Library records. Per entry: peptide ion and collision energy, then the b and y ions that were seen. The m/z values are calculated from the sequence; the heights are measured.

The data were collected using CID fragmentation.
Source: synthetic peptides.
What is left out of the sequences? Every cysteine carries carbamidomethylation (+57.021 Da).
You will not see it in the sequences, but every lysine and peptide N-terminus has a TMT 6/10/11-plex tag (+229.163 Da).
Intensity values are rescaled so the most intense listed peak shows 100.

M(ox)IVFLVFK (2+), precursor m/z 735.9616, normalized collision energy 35
368.252:3.1% <y4++>,
376.276:64.6% <y1>,
377.206:37.5% <b1>,
441.786:5.2% <y5++>,
490.290:32.3% <b2>,
491.320:20.8% <y6++>,
523.344:100.0% <y2>,
547.862:7.3% <y7++>,
589.358:51.0% <b3>,
622.413:72.9% <y3>,
736.427:2.1% <b4>,
849.511:36.5% <b5>,
882.565:94.8% <y5>,
948.579:32.3% <b6>,
981.633:66.7% <y6>,
1094.718:43.8% <y7>,
1095.647:34.4% <b7>

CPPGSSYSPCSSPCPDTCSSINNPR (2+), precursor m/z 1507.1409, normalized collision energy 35
613.342:2.0% <y5>,
641.328:2.0% <b4>,
700.374:2.0% <y6>,
728.360:2.0% <b5>,
787.406:5.0% <y7>,
815.392:4.0% <b6>,
947.436:3.0% <y8>,
974.901:3.0% <y17++>,
978.455:7.0% <b7>,
1048.484:49.0% <y9>,
1065.487:13.0% <b8>,
1163.511:2.0% <y10>,
1186.981:1.0% <y21++>,
1215.491:2.0% <y22++>,
1260.564:14.0% <y11>,
1312.544:100.0% <y24++>,
1322.571:3.0% <b10>,
1409.603:5.0% <b11>,
1420.594:2.0% <y12>,
1517.647:14.0% <y13>,
1604.679:7.0% <y14>,
1691.711:3.0% <y15>,
1753.718:6.0% <b14>,
1948.795:27.0% <y17>,
1965.798:17.0% <b16>

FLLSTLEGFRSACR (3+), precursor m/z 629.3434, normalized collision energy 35
335.150:3.0% <y2>,
377.239:13.0% <b1>,
398.698:1.0% <y6++>,
406.187:5.0% <y3>,
427.208:100.0% <y7++>,
490.323:19.0% <b2>,
491.730:7.0% <y8++>,
493.219:20.0% <y4>,
548.272:3.0% <y9++>,
598.796:39.0% <y10++>,
603.407:20.0% <b3>,
642.312:9.0% <y11++>,
690.439:12.0% <b4>,
697.406:16.0% <b10++>,
698.854:22.0% <y12++>,
740.922:3.0% <b11++>,
755.396:36.0% <y13++>,
776.440:9.0% <b12++>,
791.486:19.0% <b5>,
853.410:3.0% <y7>,
856.456:39.0% <b13++>,
904.570:8.0% <b6>,
1033.613:24.0% <b7>,
1090.635:4.0% <b8>,
1237.703:1.0% <b9>

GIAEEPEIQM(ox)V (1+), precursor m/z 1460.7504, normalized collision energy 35
471.313:7.0% <b3>,
600.355:29.0% <b4>,
729.398:100.0% <b5>,
732.360:17.0% <y6>,
826.451:4.0% <b6>,
861.402:2.0% <y7>,
955.493:55.0% <b7>,
990.445:1.0% <y8>,
1061.482:2.0% <y9>,
1068.578:87.0% <b8>,
1196.636:70.0% <b9>,
1343.671:26.0% <b10>

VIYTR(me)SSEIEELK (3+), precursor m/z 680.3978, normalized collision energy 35
245.184:1.0% <y2++>,
329.239:22.0% <b1>,
376.276:43.0% <y1>,
430.768:4.0% <y5++>,
438.779:7.0% <b5++>,
442.323:18.0% <b2>,
482.295:8.0% <b6++>,
489.360:53.0% <y2>,
495.289:2.0% <y6++>,
525.811:6.0% <b7++>,
538.805:4.0% <y7++>,
582.321:11.0% <y8++>,
590.332:75.0% <b8++>,
605.386:20.0% <b3>,
618.402:57.0% <y3>,
646.874:31.0% <b9++>,
667.380:11.0% <y9++>,
706.434:17.0% <b4>,
711.396:64.0% <b10++>,
717.904:6.0% <y10++>,
747.445:47.0% <y4>,
775.917:66.0% <b11++>,
799.435:26.0% <y11++>,
832.459:28.0% <b12++>,
855.977:100.0% <y12++>,
860.529:39.0% <y5>,
876.550:2.0% <b5>,
963.582:2.0% <b6>,
989.572:5.0% <y6>,
1050.615:1.0% <b7>,
1076.604:10.0% <y7>,
1163.636:10.0% <y8>,
1179.657:4.0% <b8>,
1292.741:3.0% <b9>,
1421.784:3.0% <b10>,
1550.826:3.0% <b11>

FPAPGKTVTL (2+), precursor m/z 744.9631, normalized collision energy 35
377.239:48.0% <b1>,
472.803:17.0% <y7++>,
474.291:4.0% <b2>,
508.321:1.0% <y8++>,
528.834:8.0% <b6++>,
545.328:18.0% <b3>,
556.847:11.0% <y9++>,
579.358:16.0% <b7++>,
628.892:40.0% <b8++>,
679.416:31.0% <b9++>,
790.524:1.0% <y5>,
847.545:2.0% <y6>,
944.598:37.0% <y7>,
1015.635:5.0% <y8>,
1112.688:100.0% <y9>

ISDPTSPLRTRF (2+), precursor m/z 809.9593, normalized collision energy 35
343.254:5.0% <b1>,
430.286:4.0% <b2>,
537.806:28.0% <y9++>,
545.313:100.0% <b3>,
638.836:3.0% <y11++>,
692.420:2.0% <y5>,
727.420:23.0% <b11++>,
743.414:2.0% <b5>,
789.473:7.0% <y6>,
830.446:1.0% <b6>,
876.505:1.0% <y7>,
927.498:3.0% <b7>,
1040.583:1.0% <b8>,
1074.605:69.0% <y9>,
1196.684:1.0% <b9>,
1276.664:3.0% <y11>

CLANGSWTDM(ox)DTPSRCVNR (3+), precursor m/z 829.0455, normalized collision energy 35
289.162:1.1% <y2>,
352.685:2.1% <y5++>,
388.230:3.2% <y3>,
390.201:6.5% <b1>,
444.727:5.4% <y7++>,
495.251:100.0% <y8++>,
503.285:8.6% <b2>,
548.261:5.4% <y4>,
552.764:1.1% <y9++>,
574.322:8.6% <b3>,
626.282:37.6% <y10++>,
683.796:3.2% <y11++>,
688.365:11.8% <b4>,
704.362:1.1% <y5>,
734.319:4.3% <y12++>,
745.386:7.5% <b5>,
791.394:10.8% <y6>,
832.418:3.2% <b6>,
870.875:9.7% <y14++>,
888.447:1.1% <y7>,
899.386:4.3% <y15++>,
956.407:5.4% <y16++>,
969.438:5.4% <b15++>,
989.495:6.5% <y8>,
991.926:4.3% <y17++>,
1018.498:6.5% <b7>,
1048.468:6.5% <y18++>,
1049.453:5.4% <b16++>,
1098.987:3.2% <b17++>,
1104.521:1.1% <y9>,
1119.545:6.5% <b8>,
1156.009:19.4% <b18++>,
1234.572:32.3% <b9>,
1381.608:2.1% <b10>,
1496.635:16.1% <b11>,
1597.682:1.1% <b12>

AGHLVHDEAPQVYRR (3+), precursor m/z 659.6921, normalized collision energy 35
248.147:3.0% <b3++>,
297.180:4.0% <y4++>,
301.207:9.0% <b1>,
304.690:6.0% <b4++>,
331.220:3.0% <y2>,
354.224:3.0% <b5++>,
358.229:8.0% <b2>,
361.209:3.0% <y5++>,
409.735:26.0% <y6++>,
422.753:7.0% <b6++>,
445.254:70.0% <y7++>,
480.267:34.0% <b7++>,
494.283:7.0% <y3>,
495.288:24.0% <b3>,
509.775:100.0% <y8++>,
544.788:31.0% <b8++>,
567.289:9.0% <y9++>,
580.307:40.0% <b9++>,
593.352:8.0% <y4>,
608.372:47.0% <b4>,
628.833:57.0% <b10++>,
635.818:22.0% <y10++>,
685.352:9.0% <y11++>,
692.862:5.0% <b11++>,
707.440:42.0% <b5>,
721.410:2.0% <y5>,
741.894:6.0% <y12++>,
742.396:19.0% <b12++>,
810.424:6.0% <y13++>,
818.463:18.0% <y6>,
823.928:3.0% <b13++>,
838.934:16.0% <y14++>,
844.499:11.0% <b6>,
889.500:6.0% <y7>,
901.979:35.0% <b14++>,
959.526:61.0% <b7>,
1018.543:8.0% <y8>,
1088.569:21.0% <b8>,
1133.570:2.0% <y9>,
1159.606:9.0% <b9>,
1646.849:1.0% <b13>

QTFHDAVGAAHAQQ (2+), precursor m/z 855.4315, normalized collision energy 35
346.172:1.0% <y3>,
358.229:5.0% <b1>,
459.276:4.0% <b2>,
483.231:11.0% <y4>,
484.233:2.0% <y10++>,
514.772:6.0% <b7++>,
543.282:13.0% <b8++>,
554.268:7.0% <y5>,
578.801:23.0% <b9++>,
606.345:9.0% <b3>,
614.320:18.0% <b10++>,
625.305:3.0% <y6>,
682.327:62.0% <y7>,
718.368:59.0% <b12++>,
743.404:11.0% <b4>,
781.395:10.0% <y8>,
782.397:100.0% <b13++>,
858.431:12.0% <b5>,
929.468:16.0% <b6>,
967.459:6.0% <y10>,
1028.536:34.0% <b7>,
1085.558:9.0% <b8>,
1104.518:6.0% <y11>,
1156.595:23.0% <b9>,
1227.632:44.0% <b10>,
1251.587:2.0% <y12>,
1352.634:4.0% <y13>,
1364.691:5.0% <b11>,
1435.728:4.0% <b12>